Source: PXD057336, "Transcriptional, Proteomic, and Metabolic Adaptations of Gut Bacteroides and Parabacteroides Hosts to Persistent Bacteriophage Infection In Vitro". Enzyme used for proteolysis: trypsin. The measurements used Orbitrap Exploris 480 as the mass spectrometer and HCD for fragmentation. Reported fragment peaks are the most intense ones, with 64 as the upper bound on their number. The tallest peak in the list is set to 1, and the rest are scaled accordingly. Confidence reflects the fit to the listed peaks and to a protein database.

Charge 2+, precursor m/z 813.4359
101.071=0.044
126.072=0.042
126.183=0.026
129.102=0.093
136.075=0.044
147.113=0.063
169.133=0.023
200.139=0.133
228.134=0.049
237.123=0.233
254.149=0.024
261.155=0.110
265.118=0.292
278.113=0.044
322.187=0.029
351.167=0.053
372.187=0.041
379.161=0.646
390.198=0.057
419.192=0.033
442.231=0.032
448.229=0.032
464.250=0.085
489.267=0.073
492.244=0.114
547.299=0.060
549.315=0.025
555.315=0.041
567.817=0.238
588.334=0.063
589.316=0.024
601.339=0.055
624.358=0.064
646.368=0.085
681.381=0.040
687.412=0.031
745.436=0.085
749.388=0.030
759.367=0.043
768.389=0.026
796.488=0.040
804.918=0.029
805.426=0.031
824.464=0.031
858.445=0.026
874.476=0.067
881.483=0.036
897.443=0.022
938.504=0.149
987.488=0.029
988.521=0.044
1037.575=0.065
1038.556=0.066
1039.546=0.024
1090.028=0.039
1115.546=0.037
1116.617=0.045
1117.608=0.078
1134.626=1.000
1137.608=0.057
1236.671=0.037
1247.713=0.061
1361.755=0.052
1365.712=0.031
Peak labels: 1134.63 y11; 379.16 b3; 265.12 b2; 567.82 y11^2+; 237.12 a2; 938.50 y9; 200.14 int. NL-CO; 492.24 b4; 261.16 y2; 129.10 y1-H2O; 464.25 a4; 1117.61 y11-NH3; 489.27 y4; 1037.58 y10; 624.36 y12^2+; 147.11 y1; 588.33 y5; 1247.71 y12; 547.30 int. PVGGHV; 1137.61 b11; 390.20 y3; 351.17 a3; 1361.76 y13; 228.13 int. NL; 1116.62 y11-H2O; 136.08 Y immonium; 278.11 int. YN; 372.19 y3-H2O; 681.38 y13^2+; 1236.67 b12; 881.48 y8; 442.23 int. VVEN; 448.23 int. PVGGH; 805.43 prec-NH3^2+ iso1; 1365.71 b13; 824.46 y7; 804.92 prec-NH3^2+; 254.15 int. PVG
Matches:
- TYNLPVGGHVVVENK (prob. 0.99)
Intensity explained: 81%
Backbone bonds with an ion: 12 of 14
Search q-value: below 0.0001
Protein: DNA-directed RNA polymerase subunit beta' (rpoC, A0A412Y7M5)
Position in protein: 1091-1105
Taxon: Bacteroides intestinalis